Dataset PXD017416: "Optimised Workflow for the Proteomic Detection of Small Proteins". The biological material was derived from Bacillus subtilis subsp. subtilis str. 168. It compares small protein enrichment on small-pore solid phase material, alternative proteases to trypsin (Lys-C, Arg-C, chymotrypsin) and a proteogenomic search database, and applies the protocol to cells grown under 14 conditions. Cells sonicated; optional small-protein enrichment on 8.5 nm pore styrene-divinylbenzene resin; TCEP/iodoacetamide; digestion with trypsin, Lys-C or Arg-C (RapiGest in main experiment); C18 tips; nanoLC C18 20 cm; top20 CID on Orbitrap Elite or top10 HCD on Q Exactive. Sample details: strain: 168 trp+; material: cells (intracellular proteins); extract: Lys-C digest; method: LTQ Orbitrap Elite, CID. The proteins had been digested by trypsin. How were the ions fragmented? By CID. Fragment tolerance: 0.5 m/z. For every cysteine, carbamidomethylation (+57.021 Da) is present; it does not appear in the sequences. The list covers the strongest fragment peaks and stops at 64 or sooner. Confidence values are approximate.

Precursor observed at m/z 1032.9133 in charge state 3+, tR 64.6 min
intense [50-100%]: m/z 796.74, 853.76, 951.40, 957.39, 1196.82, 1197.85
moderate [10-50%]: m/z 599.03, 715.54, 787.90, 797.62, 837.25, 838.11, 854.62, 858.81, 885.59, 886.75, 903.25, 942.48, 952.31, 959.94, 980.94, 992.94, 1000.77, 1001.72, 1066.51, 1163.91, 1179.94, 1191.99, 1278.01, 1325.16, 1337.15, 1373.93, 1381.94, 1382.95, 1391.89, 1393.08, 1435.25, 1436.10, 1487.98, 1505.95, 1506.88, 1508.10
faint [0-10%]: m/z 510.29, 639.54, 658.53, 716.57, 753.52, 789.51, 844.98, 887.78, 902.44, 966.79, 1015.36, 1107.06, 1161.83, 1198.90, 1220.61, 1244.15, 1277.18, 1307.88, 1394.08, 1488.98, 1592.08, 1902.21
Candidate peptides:
1. EVPVGEELIGRIVNPLGQPVDGLGPILTSK 99%
Modifications: none | Calculated monoisotopic mass: 3095.7231 Da | Precursor mass error: -1.6 ppm | Share of listed intensity explained: 68% | Cleavages seen: 15 of 29 | Protein's organism: Bacillus subtilis | Specificity: one end was not made by the enzyme | Order not shown by the fragments: E1-V2, P3-V4, G5-E6, E7-I9, G10-R11, P15-L16, G17-Q18, P19-V20, G22-L23, P25-I26, L27-K30
Peak identities: {"658.53": "y6", "715.54": "y7", "885.59": "y9", "1000.77": "y10", "1196.82": "y12", "599.03": "y12++", "1592.08": "y16", "796.74": "y16++", "853.76": "y17++", "903.25": "y18++", "959.94": "y19++", "1066.51": "y21++", "1244.15": "y24++", "1337.15": "y26++", "1435.25": "y28++", "1391.89": "b13", "1505.95": "b14", "753.52": "b14++", "858.81": "b16++", "951.40": "b18++", "1107.06": "b21++", "1191.99": "b23++", "1220.61": "b24++", "1325.16": "b26++", "1161.83": "b11-H2O", "1373.93": "b13-H2O", "1487.98": "b14-H2O", "1381.94": "y14 or b27++", "716.57": "y7 isotope", "886.75": "y9 isotope", "1001.72": "y10 isotope", "1197.85": "y12 isotope", "1393.08": "b13 isotope", "1488.98": "b14-H2O isotope", "1506.88": "b14 isotope"}